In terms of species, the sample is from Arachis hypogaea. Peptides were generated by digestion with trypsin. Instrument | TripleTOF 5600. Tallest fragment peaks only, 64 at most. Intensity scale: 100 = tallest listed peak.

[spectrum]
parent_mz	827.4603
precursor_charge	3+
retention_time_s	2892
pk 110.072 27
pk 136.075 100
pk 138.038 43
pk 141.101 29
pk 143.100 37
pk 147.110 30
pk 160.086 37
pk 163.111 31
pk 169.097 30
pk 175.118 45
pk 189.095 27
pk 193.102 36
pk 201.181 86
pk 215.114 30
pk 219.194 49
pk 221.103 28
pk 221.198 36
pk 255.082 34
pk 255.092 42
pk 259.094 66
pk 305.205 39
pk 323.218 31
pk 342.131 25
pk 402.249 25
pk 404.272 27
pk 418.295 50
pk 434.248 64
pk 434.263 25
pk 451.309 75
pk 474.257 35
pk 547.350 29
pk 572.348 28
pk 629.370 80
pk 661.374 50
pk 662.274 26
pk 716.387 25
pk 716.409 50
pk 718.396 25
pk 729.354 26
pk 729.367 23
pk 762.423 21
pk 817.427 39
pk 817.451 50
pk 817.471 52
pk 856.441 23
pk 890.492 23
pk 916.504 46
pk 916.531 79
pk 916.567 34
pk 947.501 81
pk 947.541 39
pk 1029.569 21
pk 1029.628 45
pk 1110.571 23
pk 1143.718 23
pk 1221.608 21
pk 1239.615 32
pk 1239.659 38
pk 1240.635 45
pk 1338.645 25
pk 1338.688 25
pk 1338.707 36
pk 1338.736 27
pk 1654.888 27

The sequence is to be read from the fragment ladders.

The precursor ion at m/z 827.4603 carries charge 3+, so its neutral mass is 2479.359 Da.

Reading the y ions from the C-terminus, with water plus a proton (19.018) as the start:
y1 175.118: +156.100 = R
y ion 402.249: +227.131 = a gap that fits A + R, or L/I + N, or Q + V (order open)
y ion 572.348: +170.099 = a gap that fits A + V, or G + L/I (order open)
y ion 629.370: +57.022 = G
y ion 716.409: +87.039 = S
y ion 817.451: +101.042 = T
y ion 916.531: +99.080 = V
MH+ - last y ion: 1563.84 = a stretch of undetermined residues

b ladder, starting at 1.007 for a proton, read from the N-terminus:
b1 434.248: +433.241 = E with the terminal +304.21
b2 547.350: +113.102 = L/I
b3 661.374: +114.024 = N
b4 762.423: +101.049 = T
b5 890.492: +128.069 = Q
b6 947.501: +57.009 = G
b7 1110.571: +163.070 = Y
b8 1239.615: +129.044 = E
b9 1338.688: +99.073 = V

Joining the ladders at b 1338.688 and y 916.531: 226.15 = perhaps L/I + L/I

Reading, N- to C-terminus: (+304.21)-ELNTQGYEV{226.15}VTSG{170.099}{227.131}R (unresolved stretches are given as masses). Each L may be isoleucine.

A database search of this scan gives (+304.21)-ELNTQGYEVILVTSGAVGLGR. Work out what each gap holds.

226.15 = IL (calculated 226.168)
170.099 = AV (calculated 170.106)
227.131 = GLG (calculated 227.127)
Peptide mass: 2479.359 Da (calculated).

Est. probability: 99%
Assigned peaks: 175.118 (y1), 402.249 (y4), 572.348 (y6), 629.370 (y7), 716.409 (y8), 817.451 (y9), 916.531 (y10), 434.248 (b1), 547.350 (b2), 661.374 (b3), 762.423 (b4), 890.492 (b5), 947.501 (b6), 1110.571 (b7), 1239.615 (b8), 1338.688 (b9), 215.114 (y2-17), 1221.608 (b8-18), 136.075 (imm(Y))